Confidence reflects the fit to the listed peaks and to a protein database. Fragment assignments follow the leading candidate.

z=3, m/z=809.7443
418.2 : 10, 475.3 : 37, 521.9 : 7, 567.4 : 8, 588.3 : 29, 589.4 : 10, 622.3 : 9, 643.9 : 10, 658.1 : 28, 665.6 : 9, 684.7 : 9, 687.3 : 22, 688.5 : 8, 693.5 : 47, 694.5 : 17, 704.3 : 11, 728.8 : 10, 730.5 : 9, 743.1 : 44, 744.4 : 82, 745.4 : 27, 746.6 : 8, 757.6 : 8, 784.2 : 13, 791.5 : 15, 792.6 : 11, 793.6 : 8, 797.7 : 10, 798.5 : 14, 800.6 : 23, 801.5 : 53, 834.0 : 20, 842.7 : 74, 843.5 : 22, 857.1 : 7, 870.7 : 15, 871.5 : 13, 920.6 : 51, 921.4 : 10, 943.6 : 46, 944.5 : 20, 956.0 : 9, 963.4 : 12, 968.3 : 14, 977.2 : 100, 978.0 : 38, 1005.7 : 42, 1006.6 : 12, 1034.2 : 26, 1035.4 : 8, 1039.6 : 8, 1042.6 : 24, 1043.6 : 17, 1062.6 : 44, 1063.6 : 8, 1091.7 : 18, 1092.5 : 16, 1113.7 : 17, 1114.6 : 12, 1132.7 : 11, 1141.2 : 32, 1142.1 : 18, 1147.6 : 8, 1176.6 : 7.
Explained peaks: 418.2 y4; 475.3 y5 +G; 588.3 y6 +L; 687.3 y7 +V; 744.4 y8 +G; 943.6 y10 +QA; 1042.6 y11 +V; 521.9 y11²⁺; 1113.7 y12 +A; 730.5 y16²⁺; 1039.6 b10; 622.3 b12²⁺ +M[+15.9949]G; 658.1 b13²⁺ +A; 693.5 b14²⁺ +A; 743.1 b15²⁺ +V; 842.7 b17²⁺ +QA; 920.6 b19²⁺ +GV; 977.2 b20²⁺ +L; 1005.7 b21²⁺ +G; 1091.7 b23²⁺ +GD; 1141.2 b24²⁺ +V; 1034.2 b22²⁺ or y22-H2O²⁺; 589.4 y6 13C; 688.5 y7 13C; 745.4 y8 13C; 944.5 y10 13C; 1043.6 y11 13C; 1114.6 y12 13C
Ranked matches:
#1 KDVNPDEAVAM[+15.9949]GAAVQAGVLGGDVK, firm
Theoretical neutral mass: 2426.2111 Da; Error: -0.0 ppm; Explained intensity: 62%; Bond coverage: 13 of 24; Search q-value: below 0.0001; Precursor neutral mass: 2426.211 Da; Stretches of unproven order: K1-V9, M11-G12, Q16-A17, G22-D23

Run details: Species in the dataset: Bathymodiolus thermophilus and Bathymodiolus azoricus. Sample details: material: gill tissue. The peptides come from proteins digested with trypsin. Fragments were measured at unit resolution, so match them within 0.5 m/z.